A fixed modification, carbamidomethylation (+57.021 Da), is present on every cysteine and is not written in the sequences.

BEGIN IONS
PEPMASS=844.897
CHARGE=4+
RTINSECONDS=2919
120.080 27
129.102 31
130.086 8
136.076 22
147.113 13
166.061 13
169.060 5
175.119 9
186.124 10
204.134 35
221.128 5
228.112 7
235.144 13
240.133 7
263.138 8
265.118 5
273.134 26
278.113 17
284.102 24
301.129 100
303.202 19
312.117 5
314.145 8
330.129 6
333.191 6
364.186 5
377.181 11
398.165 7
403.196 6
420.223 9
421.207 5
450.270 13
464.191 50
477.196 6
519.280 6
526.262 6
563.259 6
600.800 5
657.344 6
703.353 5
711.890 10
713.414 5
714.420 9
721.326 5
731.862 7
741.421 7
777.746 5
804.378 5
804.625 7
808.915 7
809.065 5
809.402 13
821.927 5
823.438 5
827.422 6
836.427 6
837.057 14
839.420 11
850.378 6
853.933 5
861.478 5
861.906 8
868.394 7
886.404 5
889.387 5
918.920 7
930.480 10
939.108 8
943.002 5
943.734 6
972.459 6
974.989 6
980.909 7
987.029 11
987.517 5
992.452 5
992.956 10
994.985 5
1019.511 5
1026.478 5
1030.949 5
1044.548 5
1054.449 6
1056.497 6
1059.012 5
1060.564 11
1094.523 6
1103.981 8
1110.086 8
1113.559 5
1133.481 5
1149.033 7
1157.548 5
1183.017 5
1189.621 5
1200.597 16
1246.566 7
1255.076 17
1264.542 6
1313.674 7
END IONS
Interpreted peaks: 301.129 b2; 464.191 b3; 204.134 y2; 129.102 y1-H2O; 120.080 imm(F); 273.134 a2; 136.076 imm(Y); 303.202 y3; 1255.076 y22 2+; 837.057 y22 3+; 235.144 YV-CO internal; 450.270 y4; 147.113 y1; 992.956 y17 2+ 13C; 186.124 y2-H2O; 263.138 YV internal; 130.086 y1-NH3; 1246.566 y22-NH3 2+; 398.165 PDGQ internal; 918.920 y16 2+; 868.394 b7; 1149.033 y20 2+; 526.262 PDGQK internal; 403.196 GTFP internal; 1054.449 b18 2+; 563.259 b4; 1056.497 y18 2+; 850.378 b7-H2O; 1113.559 y10; 992.452 y17 2+; 421.207 YVGT internal; 721.326 b6
Best candidate: YHYVGTFPDGQKFDSSYDRDSTFNVFVGK (prob. 0.99)
Modified residues: none
Formula: C155H214N38O48
Calculated monoisotopic mass: 3375.5473 Da
Organism: Homo sapiens
Measured neutral mass: 3375.559 Da

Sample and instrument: Sample origin: Homo sapiens. The protease here was trypsin. Fragmentation mode: HCD.